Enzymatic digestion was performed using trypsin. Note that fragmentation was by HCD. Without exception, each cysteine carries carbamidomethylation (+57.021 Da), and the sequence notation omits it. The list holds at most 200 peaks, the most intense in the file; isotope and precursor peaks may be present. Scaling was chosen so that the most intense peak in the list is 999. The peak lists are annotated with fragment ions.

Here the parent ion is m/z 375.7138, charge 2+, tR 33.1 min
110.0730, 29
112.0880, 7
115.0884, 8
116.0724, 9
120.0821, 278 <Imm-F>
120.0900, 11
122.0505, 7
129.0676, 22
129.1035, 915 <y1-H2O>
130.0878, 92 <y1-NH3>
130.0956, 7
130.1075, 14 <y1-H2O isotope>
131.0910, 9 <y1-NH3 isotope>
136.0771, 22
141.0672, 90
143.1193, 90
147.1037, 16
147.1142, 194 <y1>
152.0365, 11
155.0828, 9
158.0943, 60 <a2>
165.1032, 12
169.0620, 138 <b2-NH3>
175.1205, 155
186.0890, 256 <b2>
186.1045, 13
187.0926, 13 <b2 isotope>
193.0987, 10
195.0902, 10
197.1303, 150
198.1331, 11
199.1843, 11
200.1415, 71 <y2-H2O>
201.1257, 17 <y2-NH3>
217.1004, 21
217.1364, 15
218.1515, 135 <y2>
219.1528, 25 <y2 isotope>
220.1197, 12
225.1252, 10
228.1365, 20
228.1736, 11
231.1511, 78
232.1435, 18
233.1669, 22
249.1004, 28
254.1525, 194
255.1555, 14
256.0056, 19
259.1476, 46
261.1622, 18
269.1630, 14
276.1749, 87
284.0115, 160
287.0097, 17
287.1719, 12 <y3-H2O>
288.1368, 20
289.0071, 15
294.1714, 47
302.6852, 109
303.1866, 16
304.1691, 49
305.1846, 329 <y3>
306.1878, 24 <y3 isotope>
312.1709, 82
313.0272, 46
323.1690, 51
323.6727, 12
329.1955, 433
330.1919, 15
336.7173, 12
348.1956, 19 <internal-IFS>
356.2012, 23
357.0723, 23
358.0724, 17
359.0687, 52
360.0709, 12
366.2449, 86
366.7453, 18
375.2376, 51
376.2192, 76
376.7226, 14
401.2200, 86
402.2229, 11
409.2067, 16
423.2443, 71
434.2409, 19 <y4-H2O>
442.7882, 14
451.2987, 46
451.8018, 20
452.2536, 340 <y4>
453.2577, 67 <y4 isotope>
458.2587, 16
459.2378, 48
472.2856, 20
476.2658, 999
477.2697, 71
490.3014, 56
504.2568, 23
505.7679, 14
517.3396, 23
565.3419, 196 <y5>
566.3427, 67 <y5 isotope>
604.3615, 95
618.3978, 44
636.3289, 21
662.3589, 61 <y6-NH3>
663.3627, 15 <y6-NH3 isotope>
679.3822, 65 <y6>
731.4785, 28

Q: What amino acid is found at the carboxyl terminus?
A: The residue is lysine (K).

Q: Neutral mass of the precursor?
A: By the relation M = (m/z − 1.00728) × 2, M is 749.413 Da.

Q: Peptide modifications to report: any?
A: Nope.

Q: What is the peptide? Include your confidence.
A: ANIFSAK
Confidence: high, 99%

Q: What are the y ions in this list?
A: y1, y2, y3, y4, y5 and y6.

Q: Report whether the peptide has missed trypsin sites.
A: None present.

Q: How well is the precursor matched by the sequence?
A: A theoretical m/z of 375.7109 puts the error at +7.8 ppm.